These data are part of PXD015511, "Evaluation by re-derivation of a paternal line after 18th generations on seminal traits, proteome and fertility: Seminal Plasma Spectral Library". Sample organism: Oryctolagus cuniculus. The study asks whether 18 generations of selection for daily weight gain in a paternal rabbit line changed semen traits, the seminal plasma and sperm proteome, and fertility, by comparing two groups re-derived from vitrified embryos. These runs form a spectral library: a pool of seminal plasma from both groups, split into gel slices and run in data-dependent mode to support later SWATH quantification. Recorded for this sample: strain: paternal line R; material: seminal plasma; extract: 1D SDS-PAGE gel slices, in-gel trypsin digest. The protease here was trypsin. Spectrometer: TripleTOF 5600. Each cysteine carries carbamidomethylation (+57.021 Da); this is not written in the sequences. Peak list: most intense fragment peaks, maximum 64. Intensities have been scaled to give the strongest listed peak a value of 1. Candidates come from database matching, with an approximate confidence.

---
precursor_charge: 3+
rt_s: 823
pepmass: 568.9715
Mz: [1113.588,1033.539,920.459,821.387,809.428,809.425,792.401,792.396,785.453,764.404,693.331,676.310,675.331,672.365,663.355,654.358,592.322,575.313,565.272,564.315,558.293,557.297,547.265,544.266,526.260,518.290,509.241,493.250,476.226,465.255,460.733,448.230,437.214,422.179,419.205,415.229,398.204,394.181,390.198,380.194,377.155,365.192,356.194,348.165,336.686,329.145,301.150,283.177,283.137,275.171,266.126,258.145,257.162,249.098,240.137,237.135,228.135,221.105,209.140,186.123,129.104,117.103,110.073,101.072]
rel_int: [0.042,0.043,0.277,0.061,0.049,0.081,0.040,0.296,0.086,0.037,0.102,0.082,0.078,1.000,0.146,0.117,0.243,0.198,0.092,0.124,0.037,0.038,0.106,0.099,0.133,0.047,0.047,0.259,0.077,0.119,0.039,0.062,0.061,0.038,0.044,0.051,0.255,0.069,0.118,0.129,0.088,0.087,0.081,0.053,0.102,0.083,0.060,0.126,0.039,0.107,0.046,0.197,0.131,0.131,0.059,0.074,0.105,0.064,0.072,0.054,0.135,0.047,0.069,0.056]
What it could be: {"VQQHVAEQLPGKDQK": 0.99}
Chemical formula: C73H121N23O24 | Calculated monoisotopic mass: 1703.8955 Da | Precursor error: -1.6 ppm | Explained intensity: 71%
Assigned peaks: 672.365 (y6) | 920.459 (b8) | 493.250 (b4) | 398.204 (internal-PGKD) | 592.322 (b5) | 575.313 (y5) | 258.145 (y2-NH3) | 663.355 (b6) | 129.104 (y1-H2O) | 526.260 (internal-PGKDQ) | 257.162 (y2-H2O) | 283.177 (internal-PGK) | 465.255 (a4) | 390.198 (y3) | 654.358 (y6-H2O) | 275.171 (y2) | 228.135 (b2) | 336.686 (y6++) | 365.192 (internal-QHV) | 785.453 (y7) | 329.145 (internal-AEQ) | 356.194 (b3) | 476.226 (b4-NH3) | 237.135 (internal-HV) | 209.140 (internal-HV-CO) | 110.073 (Imm-H) | 394.181 (internal-QQH) | 437.214 (internal-HVAE) | 301.150 (internal-GKD) | 186.123 (internal-GK) | 518.290 (y4) | 266.126 (internal-QH) | 1033.539 (b9) | 1113.588 (y10) | 792.401 (b7) | 460.733 (b8++) | 557.297 (y10++) | 764.404 (a7) | 558.293 (y5-NH3)